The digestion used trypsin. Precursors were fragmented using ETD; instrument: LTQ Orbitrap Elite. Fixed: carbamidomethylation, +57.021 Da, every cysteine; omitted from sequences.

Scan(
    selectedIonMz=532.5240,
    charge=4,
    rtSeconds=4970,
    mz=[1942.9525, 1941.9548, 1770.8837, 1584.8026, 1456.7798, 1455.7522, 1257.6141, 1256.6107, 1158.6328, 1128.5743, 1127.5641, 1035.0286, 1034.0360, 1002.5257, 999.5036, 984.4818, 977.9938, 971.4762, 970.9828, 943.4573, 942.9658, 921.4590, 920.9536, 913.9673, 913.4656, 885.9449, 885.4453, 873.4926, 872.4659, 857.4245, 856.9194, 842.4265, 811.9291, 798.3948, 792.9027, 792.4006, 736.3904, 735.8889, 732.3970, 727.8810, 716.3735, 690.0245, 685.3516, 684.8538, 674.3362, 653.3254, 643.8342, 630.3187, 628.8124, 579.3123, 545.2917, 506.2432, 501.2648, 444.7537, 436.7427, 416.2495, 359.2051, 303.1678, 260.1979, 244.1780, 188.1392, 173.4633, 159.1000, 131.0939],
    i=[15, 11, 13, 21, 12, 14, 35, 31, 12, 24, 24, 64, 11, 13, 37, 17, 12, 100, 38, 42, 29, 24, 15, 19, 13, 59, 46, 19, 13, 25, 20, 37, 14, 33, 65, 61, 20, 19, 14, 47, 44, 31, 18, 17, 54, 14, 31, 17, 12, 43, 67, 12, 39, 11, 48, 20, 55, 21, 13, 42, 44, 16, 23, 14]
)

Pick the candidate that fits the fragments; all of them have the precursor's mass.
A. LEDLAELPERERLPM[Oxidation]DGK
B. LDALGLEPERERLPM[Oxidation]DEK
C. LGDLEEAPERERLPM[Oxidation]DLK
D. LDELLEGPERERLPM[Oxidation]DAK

C
The c and z ion matches total 4 for A, 2 for B, 28 for C and 4 for D.

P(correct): 0.99
Fragment ions:
* 131.0939 = z1
* 188.1392 = c2
* 244.1780 = z2
* 260.1979 = y2
* 303.1678 = c3
* 359.2051 = z3
* 416.2495 = c4
* 436.7427 = z7++
* 501.2648 = z8++
* 506.2432 = z4
* 545.2917 = c5
* 579.3123 = z9++
* 628.8124 = c11++
* 643.8342 = z10++
* 674.3362 = c6
* 716.3735 = z6
* 727.8810 = z12++
* 732.3970 = y6
* 792.4006 = z13++
* 792.9027 = z13++ isotope
* 811.9291 = c14++
* 842.4265 = c8
* 856.9194 = z14++
* 857.4245 = z14++ isotope
* 885.4453 = c15++
* 885.9449 = c15++ isotope
* 913.4656 = z15++
* 913.9673 = z15++ isotope
* 942.9658 = c16++
* 970.9828 = z16++
* 971.4762 = c9
* 999.5036 = c17++
* 1002.5257 = z8+H
* 1127.5641 = c10
* 1128.5743 = c10 isotope
* 1158.6328 = z9+H
* 1256.6107 = c11
* 1257.6141 = c11 isotope
* 1455.7522 = z12+H
* 1584.8026 = z13+H
* 1941.9548 = z16+H
* 1942.9525 = z16+H isotope